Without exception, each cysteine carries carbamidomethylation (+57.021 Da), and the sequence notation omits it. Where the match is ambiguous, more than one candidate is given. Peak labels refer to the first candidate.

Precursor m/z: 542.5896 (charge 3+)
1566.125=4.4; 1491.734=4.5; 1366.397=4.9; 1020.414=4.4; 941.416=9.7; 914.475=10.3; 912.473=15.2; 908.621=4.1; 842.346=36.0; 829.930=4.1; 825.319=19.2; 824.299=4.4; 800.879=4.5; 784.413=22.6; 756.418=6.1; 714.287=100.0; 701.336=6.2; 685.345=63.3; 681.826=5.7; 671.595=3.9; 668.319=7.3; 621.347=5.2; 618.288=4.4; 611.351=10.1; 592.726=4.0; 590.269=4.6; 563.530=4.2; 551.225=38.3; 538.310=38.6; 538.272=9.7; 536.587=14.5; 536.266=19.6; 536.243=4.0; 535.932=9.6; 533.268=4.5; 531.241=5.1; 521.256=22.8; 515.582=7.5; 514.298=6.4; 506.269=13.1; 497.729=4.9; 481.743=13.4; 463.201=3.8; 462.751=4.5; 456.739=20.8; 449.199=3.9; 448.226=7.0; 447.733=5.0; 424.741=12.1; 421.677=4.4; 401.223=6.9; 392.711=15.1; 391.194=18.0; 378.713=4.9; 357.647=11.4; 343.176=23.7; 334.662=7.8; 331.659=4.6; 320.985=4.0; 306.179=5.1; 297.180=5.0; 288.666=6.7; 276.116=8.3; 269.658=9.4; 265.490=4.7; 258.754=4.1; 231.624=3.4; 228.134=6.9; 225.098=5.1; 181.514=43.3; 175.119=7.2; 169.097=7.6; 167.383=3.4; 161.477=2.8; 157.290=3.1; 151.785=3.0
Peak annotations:
175.119  y1
228.134  int LN
269.658  b5++
276.116  y4++
334.662  b6-NH3++
343.176  b6++
357.647  y5++
391.194  y3
392.711  b7++
421.677  y6++
447.733  b8-H2O++
448.226  b8-NH3++
456.739  b8++
521.256  precursor-CH4SO+++
536.587  precursor-H2O+++
538.272  b9++
538.310  b5
551.225  y4
618.288  b10++
621.347  b6-CH4SO
668.319  b6-NH3
685.345  b6
714.287  y5
756.418  a7
784.413  b7
825.319  y6-NH3
842.346  y6
912.473  b8
941.416  y7
Top candidate: RPLNGM(+15.99)VQYCSER
Confidence in the match: 0.99
Not ruled out: n/a
Modified residues: oxidation on M6
Monoisotopic mass: 1624.7450 Da
Precursor mass error: +1.2 ppm
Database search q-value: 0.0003
Taxon: Chlamydomonas reinhardtii
Measured neutral mass: 1624.747 Da
Order taken from the database: R1-G5, S11-E12

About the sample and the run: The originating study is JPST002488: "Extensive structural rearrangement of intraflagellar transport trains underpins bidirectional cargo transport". The biological source of the sample is Chlamydomonas reinhardtii. Experimental condition: strain: CC-4422 (dhc1b-3, mt+); genotype: dhc1b-3 temperature-sensitive dynein-2 heavy chain mutant; material: cilia; treatment: 34 °C for 10 hours, in situ DSSO cross-linking; medium: Tris-acetate-phosphate (TAP); extract: DSSO cross-linked peptides, size exclusion chromatography fraction; fraction: SEC B12. The proteins had been digested by trypsin. Note that the instrument was Orbitrap Eclipse.